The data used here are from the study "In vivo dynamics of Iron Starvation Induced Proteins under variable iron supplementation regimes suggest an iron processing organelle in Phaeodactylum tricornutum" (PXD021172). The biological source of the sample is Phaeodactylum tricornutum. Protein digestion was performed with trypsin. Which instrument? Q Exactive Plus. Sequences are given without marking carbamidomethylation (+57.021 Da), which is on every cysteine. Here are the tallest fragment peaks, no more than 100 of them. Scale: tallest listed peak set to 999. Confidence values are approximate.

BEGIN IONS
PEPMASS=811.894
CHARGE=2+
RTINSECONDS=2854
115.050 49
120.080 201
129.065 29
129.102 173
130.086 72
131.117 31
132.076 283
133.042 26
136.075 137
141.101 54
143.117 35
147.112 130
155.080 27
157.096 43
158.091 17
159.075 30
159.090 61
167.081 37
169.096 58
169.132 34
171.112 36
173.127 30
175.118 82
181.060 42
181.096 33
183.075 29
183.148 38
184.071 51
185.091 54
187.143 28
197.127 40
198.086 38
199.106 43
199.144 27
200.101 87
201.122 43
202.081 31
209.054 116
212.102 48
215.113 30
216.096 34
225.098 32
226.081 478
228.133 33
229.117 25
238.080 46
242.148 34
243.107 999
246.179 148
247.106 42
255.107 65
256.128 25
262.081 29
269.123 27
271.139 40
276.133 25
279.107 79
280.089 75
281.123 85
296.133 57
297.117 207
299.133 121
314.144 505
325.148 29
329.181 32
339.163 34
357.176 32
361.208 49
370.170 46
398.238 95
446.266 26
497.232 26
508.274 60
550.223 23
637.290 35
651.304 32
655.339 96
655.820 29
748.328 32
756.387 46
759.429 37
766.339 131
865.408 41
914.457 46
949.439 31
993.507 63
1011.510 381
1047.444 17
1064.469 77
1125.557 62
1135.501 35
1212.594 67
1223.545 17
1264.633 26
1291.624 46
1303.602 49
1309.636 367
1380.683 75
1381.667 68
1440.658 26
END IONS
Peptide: NQAPSNPTGTFFDVK, 0.99
Modified residues: none | Calculated mass: 1621.7736 Da | Explained intensity: 66% | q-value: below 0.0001 | Observed mass: 1621.773 Da | Residues whose order the peaks leave open: N1-Q2, T8-G9
Assignments: y1 = 147.112 | y2 = 246.179 | y3 = 361.208 | y4 = 508.274 | y5 = 655.339 | y6 = 756.387 | y8 = 914.457 | y9 = 1011.510 | y10 = 1125.557 | y11 = 1212.594 | y12 = 1309.636 | y13 = 1380.683 | b2 = 243.107 | b3 = 314.144 | y1-H2O = 129.102 | y1-NH3 = 130.086 | y9-H2O = 993.507 | y12-H2O = 1291.624 | b2-H2O = 225.098 | b2-NH3 = 226.081 | b3-H2O = 296.133 | b3-NH3 = 297.117 | a2 = 215.113 | internal AP-CO = 141.101 | internal PS-CO = 157.096 | internal TG = 159.075 | internal PS-H2O = 167.081 | internal AP = 169.096 | internal PT-CO = 171.112 | internal PT-H2O = 181.096 | internal SN-H2O = 184.071 | internal PS = 185.091 | internal PT = 199.106 | internal QA = 200.101 | internal SN = 202.081 | internal NP = 212.102 | internal APS = 256.128 | internal PSN-H2O = 281.123 | internal PSN = 299.133 | internal PTGT = 357.176 | internal APSN = 370.170 | internal PSNPT = 497.232 | immonium F = 120.080